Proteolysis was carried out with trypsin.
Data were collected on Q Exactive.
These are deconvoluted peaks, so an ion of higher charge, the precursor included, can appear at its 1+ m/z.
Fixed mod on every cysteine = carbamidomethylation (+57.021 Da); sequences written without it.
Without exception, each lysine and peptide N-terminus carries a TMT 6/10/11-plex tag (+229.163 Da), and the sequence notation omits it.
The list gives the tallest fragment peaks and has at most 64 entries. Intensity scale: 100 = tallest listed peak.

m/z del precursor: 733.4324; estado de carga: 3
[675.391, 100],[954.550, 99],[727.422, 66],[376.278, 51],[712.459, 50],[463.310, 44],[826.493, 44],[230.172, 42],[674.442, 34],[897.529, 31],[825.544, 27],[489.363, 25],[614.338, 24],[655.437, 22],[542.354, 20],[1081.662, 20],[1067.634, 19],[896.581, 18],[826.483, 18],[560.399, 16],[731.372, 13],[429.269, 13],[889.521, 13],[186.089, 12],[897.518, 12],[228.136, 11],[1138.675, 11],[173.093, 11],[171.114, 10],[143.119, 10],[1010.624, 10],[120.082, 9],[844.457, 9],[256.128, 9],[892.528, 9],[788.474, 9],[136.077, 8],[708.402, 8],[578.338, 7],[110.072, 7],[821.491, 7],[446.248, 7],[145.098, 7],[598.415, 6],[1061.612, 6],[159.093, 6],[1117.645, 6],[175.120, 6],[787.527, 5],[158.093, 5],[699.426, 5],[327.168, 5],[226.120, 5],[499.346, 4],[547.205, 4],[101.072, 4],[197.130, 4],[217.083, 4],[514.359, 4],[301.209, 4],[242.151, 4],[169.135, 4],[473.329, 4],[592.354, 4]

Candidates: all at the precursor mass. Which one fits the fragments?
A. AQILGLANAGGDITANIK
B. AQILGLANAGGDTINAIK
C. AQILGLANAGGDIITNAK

AQILGLANAGGDTINAIK, choice B. b and y ions matched to peaks: 14 for A, 16 for B and 12 for C.

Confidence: near certain
Labelled peaks: imm Q (101.072), internal AGG (186.089), intact tag (230.172), internal GLA (242.151), b1 (301.209), y1 (376.278), b2 (429.269), y2 (489.363), a3 (514.359), b3 (542.354), y3 (560.399), b4 (655.437), y4 (674.442), b5 (712.459), y5 (787.527), b6 (825.544), b7 (896.581), b8 (1010.624), b9 (1081.662), y9 (1117.645), b10 (1138.675)